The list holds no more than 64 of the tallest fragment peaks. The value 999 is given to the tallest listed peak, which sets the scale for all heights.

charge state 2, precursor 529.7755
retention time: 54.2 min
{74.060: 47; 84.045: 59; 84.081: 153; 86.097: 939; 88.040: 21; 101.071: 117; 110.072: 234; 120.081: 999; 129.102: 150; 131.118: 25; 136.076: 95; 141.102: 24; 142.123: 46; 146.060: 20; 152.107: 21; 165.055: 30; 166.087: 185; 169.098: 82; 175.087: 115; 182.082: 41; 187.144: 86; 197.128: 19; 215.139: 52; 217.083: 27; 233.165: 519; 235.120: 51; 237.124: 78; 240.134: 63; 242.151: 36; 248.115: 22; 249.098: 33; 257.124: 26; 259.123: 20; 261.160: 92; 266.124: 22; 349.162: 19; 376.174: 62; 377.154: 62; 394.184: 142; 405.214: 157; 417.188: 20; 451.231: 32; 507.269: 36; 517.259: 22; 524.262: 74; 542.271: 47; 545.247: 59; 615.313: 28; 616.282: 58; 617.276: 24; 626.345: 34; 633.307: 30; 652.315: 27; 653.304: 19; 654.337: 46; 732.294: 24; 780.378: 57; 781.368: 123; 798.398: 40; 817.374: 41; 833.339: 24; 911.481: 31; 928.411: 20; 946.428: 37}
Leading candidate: FLQQHPAAF (near certain)
Molecular formula: C51H71N13O12; Monoisotopic mass: 1057.5345 Da; Mass error: +1.8 ppm; Bonds covered: 6 of 8; Protein: Radiation-inducible immediate-early gene IEX-1 (IER3, P46695); Protein positions: 148-156; Protein's organism: Homo sapiens; Neutral mass: 1057.536 Da
Annotated peaks:
y1: 166.087
y2: 237.124
y4: 405.214
y5: 542.271
y7: 798.398
y8: 911.481
b2: 261.160
b5: 654.337
y6-17: 653.304
y7-17: 781.368
a2: 233.165
a5: 626.345
internal-PA-28: 141.102
internal-PA: 169.098
internal-HP: 235.120
internal-PAA: 240.134
internal-LQ: 242.151
internal-QQ: 257.124
internal-QH: 266.124
internal-QQH: 394.184
internal-LQQH: 507.269
immonium Q-17: 84.045
immonium L/I: 86.097
immonium Q: 101.071
immonium H: 110.072
immonium F: 120.081

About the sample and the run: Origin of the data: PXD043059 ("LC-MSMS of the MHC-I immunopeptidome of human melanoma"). The sample was taken from Homo sapiens. The peptides under study were measured in the absence of a protease digestion step. Data were collected on orbitrap.